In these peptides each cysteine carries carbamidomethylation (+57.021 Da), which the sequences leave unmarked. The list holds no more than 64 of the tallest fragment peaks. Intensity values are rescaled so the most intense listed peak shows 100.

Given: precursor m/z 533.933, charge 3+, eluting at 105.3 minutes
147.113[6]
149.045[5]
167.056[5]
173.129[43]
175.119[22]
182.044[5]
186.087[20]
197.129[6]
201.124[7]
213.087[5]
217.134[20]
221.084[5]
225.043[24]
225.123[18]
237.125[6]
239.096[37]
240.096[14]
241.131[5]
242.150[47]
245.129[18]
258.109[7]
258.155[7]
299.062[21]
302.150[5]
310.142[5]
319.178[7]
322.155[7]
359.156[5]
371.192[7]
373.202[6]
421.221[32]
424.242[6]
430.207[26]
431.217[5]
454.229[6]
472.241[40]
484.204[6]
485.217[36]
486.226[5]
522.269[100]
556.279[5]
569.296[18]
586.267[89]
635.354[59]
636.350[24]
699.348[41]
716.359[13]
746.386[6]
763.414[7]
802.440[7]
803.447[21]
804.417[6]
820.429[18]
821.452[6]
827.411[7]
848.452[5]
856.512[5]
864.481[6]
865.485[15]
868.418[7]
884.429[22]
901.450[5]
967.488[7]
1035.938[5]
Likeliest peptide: LQETPFGQLTYM[Oxidation]R
Estimated probability: 0.99
Elemental formula: C71H110N18O22S | Monoisotopic mass: 1598.7763 Da | Bonds covered: 11 of 12 | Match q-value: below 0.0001 | Taxon: Bdellovibrio bacteriovorus
Peak assignments:
y4-CH4SO: 522.269
y4: 586.267
y5-CH4SO: 635.354
b2: 242.150
y5: 699.348
b4: 472.241
y3: 485.217
y3-CH4SO: 421.221
internal PFGQ: 430.207
y7: 884.429
y1: 175.119
b2-NH3: 225.123
y7-CH4SO: 820.429
b5: 569.296
b6: 716.359
y6: 827.411
y2-CH4SO: 258.155
y2: 322.155
y6-CH4SO: 763.414
b3: 371.192
b4-H2O: 454.229
internal QET: 359.156
internal PFG: 302.150
b8: 901.450

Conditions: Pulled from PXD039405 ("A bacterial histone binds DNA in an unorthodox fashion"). The sample: organism: Bdellovibrio bacteriovorus; material: cells; extract: whole cell extract; method: Q Exactive, HCD, 120 min gradient. Protease: trypsin. Tandem mass spectra were obtained by HCD.